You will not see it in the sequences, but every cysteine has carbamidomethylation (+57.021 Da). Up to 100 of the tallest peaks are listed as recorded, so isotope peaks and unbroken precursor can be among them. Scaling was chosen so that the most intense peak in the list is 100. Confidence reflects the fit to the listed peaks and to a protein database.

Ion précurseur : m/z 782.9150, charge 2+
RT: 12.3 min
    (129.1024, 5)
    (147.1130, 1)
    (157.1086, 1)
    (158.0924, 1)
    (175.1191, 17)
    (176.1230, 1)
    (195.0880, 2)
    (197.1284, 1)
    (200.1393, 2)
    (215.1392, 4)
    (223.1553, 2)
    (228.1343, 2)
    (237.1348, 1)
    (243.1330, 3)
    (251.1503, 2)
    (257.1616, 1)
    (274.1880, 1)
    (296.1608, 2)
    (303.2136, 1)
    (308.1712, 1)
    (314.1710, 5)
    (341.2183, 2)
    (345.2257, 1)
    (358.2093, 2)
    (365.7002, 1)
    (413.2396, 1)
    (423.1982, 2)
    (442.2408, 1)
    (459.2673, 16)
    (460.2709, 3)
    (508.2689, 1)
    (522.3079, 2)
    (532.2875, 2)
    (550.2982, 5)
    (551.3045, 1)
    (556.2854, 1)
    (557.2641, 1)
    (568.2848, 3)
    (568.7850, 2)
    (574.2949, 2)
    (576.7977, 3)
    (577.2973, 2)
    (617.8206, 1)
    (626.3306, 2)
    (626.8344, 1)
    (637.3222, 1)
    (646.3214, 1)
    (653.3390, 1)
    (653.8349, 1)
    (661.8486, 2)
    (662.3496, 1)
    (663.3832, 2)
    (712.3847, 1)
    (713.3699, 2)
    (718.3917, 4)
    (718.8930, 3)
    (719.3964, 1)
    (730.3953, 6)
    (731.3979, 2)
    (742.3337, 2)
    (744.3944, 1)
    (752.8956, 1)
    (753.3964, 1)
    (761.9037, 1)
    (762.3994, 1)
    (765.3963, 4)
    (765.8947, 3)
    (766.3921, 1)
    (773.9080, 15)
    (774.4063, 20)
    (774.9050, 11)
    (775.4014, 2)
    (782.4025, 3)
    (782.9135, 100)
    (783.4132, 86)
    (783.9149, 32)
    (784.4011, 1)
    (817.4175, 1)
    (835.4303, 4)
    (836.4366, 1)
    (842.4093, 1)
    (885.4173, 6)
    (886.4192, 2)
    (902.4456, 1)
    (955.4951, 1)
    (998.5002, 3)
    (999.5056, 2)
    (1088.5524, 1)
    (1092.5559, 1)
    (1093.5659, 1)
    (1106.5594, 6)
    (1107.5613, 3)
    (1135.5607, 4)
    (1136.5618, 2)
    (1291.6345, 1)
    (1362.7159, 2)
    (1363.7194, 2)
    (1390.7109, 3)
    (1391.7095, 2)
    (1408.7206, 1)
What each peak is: y1 (175.1191), y2 (274.1880), y3 (345.2257), y4 (459.2673), y5 (574.2949), y6 (730.3953), y8 (902.4456), y9++ (508.2689), y10++ (576.7977), y11++ (626.3306), y12++ (661.8486), y13++ (718.3917), b2 (243.1330), b3 (314.1710), b4 (413.2396), b5 (550.2982), b6 (663.3832), b8 (835.4303), b10 (1106.5594), b12 (1291.6345), b12++ (646.3214), b13 (1390.7109), y1-H2O (157.1086), y1-NH3 (158.0924), y2-NH3 (257.1616), y4-NH3 (442.2408), y5-H2O (556.2854), y5-NH3 (557.2641), y6-H2O (712.3847), y6-NH3 (713.3699), y8-NH3 (885.4173), y9-NH3 (998.5002), y10-NH3 (1135.5607), y10-NH3++ (568.2848), y11-NH3++ (617.8206), y12-NH3++ (653.3390), b3-H2O (296.1608), b5-H2O (532.2875), b8-H2O (817.4175), b10-H2O (1088.5524), b12-H2O++ (637.3222), a2 (215.1392), a13 (1362.7159), precursor-H2O++ (773.9080), precursor-NH3++ (774.4063), precursor++ (782.9135), internal HI-CO (223.1553), internal VH (237.1348), internal HI (251.1503), internal AVH (308.1712), internal HIGD (423.1982), y1 iso1 (176.1230), y4 iso1 (460.2709), b5 iso1 (551.3045), y10-NH3++ iso1 (568.7850), y10++ iso1 (577.2973), y11++ iso1 (626.8344), y12-NH3++ iso1 (653.8349), y12++ iso1 (662.3496), y13++ iso1 (718.8930), y13++ iso2 (719.3964), y6 iso1 (731.3979), precursor-NH3++ iso1 (774.9050), precursor-NH3++ iso2 (775.4014), precursor++ iso1 (783.4132), precursor++ iso2 (783.9149), b8 iso1 (836.4366), y8-NH3 iso1 (886.4192), y9-NH3 iso1 (999.5056), b10 iso1 (1107.5613), y10-NH3 iso1 (1136.5618), a13 iso1 (1363.7194), b13 iso1 (1391.7095)
Matches: {"EIAVHIGDRDNAVR": "99%"}
Modifications: none; Theoretical neutral mass: 1563.8118 Da; Intensity explained: 90%; Backbone bonds with an ion: 12 of 13; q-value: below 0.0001; Observed mass: 1563.815 Da

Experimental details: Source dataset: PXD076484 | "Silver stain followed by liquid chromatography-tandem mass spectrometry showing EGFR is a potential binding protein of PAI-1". The biological source of the sample is Homo sapiens. Proteolysis: trypsin. Peptides were fragmented with HCD and the spectra were recorded on Q Exactive Plus.